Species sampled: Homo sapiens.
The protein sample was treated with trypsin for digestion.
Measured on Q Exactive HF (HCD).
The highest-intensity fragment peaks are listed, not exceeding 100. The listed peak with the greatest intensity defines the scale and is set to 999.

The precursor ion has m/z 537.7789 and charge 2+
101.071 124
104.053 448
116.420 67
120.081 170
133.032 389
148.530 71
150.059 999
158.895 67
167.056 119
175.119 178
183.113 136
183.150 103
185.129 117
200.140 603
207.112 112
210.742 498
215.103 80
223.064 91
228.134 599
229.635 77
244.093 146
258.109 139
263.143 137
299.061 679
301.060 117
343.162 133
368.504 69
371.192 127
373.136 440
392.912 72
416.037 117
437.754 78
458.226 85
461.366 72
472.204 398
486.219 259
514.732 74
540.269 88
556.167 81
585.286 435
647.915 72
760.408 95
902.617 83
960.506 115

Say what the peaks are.
150.059 -> y1 +M, 263.143 -> y2 +I, 215.103 -> b2 +VD, 343.162 -> b3 +Q, 472.204 -> b4 +E, 585.286 -> b5 +I, 371.192 -> QEI internal, 373.136 -> DQE internal, 486.219 -> DQEI internal, 101.071 -> Q immonium, 104.053 -> M immonium

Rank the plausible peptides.
VDQEIINIM 99%

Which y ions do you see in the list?
y1 and y2.

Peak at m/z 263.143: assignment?
The peak at m/z 263.143 belongs to y2, i.e. the last 2 residues (IM), charge 1+.